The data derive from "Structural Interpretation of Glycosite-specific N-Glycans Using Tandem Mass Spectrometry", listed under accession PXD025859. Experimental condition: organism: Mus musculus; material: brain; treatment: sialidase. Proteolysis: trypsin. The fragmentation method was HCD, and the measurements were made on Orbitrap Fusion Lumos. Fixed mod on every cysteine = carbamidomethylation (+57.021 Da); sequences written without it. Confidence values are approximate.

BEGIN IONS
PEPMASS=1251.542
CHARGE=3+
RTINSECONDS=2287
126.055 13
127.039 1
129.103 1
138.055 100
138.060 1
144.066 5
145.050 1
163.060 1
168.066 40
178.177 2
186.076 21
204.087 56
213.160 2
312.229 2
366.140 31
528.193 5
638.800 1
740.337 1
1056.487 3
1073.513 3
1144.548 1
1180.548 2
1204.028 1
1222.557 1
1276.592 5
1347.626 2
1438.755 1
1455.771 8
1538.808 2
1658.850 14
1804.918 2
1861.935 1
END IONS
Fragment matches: 1073.513 (y10) | 1144.548 (y11 +A) | 213.160 (b2 +VL) | 312.229 (b3 +V) | 129.103 (y1-18) | 1056.487 (y10-17) | 138.055 (ox HexNAc fragment) | 144.066 (ox HexNAc fragment) | 168.066 (ox HexNAc-2H2O) | 186.076 (ox HexNAc-H2O) | 204.087 (ox HexNAc) | 366.140 (ox HexHexNAc) | 528.193 (ox Hex2HexNAc) | 1455.771 (Y0) | 1658.850 (Y1) | 1804.918 (Y1+Fuc) | 1861.935 (Y2)
Matches:
1) VLVAPPSEEAN[Glycan:HexNAc5Hex7Fuc1]TTK via the M+1 peak - 90%
Modifications: an N-glycan of composition HexNAc5Hex7Fuc1 on N11 | Formula: C151H251N21O87 | Explained intensity: 89% | From protein: Excitatory amino acid transporter 2 (Slc1a2, P43006)